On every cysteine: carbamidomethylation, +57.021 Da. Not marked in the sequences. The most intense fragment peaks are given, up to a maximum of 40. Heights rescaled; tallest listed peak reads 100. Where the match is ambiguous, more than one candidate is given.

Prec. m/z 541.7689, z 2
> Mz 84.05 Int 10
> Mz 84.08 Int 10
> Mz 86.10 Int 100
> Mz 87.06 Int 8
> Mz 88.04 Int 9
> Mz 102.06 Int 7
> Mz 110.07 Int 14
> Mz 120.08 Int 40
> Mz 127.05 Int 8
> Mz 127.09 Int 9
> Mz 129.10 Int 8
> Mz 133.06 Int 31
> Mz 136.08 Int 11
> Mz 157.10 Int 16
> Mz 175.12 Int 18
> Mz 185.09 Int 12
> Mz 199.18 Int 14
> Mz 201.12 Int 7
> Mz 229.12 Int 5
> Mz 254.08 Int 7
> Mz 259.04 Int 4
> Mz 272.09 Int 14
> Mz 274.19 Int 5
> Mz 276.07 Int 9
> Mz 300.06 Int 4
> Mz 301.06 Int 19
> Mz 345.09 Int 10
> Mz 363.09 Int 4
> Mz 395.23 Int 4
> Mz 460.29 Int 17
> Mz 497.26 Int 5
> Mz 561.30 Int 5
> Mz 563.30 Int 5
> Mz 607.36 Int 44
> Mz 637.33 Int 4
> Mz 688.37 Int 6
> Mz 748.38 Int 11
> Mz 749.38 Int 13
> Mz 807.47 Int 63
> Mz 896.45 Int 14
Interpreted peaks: {"y1+ +R": 175.12, "y2+ +V": 274.19, "y4+ +SV": 460.29, "y5+ +F": 607.36, "y7+ +SL": 807.47, "b2+ +DC": 276.07, "b3+ +S": 363.09, "y7-H2O++": 395.23, "b3-H2O+": 345.09, "a1+": 88.04, "internal-SL": 201.12, "immonium L/I": 86.10, "immonium F": 120.08}
Likeliest peptide: DCSLFSVVR [0.99]
Modified residues: only the fixed ones | Monoisotopic mass: 1081.5226 Da | Error: +0.6 ppm | Bonds covered: 6 of 8 | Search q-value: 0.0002 | Precursor neutral mass: 1081.523 Da

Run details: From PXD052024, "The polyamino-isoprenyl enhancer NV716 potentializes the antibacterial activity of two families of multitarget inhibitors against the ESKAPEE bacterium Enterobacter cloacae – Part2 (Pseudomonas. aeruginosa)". organism=Pseudomonas aeruginosa BWHPSA046. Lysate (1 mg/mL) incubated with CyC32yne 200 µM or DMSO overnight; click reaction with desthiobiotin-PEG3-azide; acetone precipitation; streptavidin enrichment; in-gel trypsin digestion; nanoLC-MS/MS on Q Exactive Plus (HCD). Sample details: strain: PAO1; material: total cell lysate; extract: streptavidin enrichment of desthiobiotin-clicked proteins. The protease here was trypsin. These spectra were measured on Q Exactive Plus. Fragment m/z values are singly charged equivalents where a charge could be assigned, and as recorded otherwise.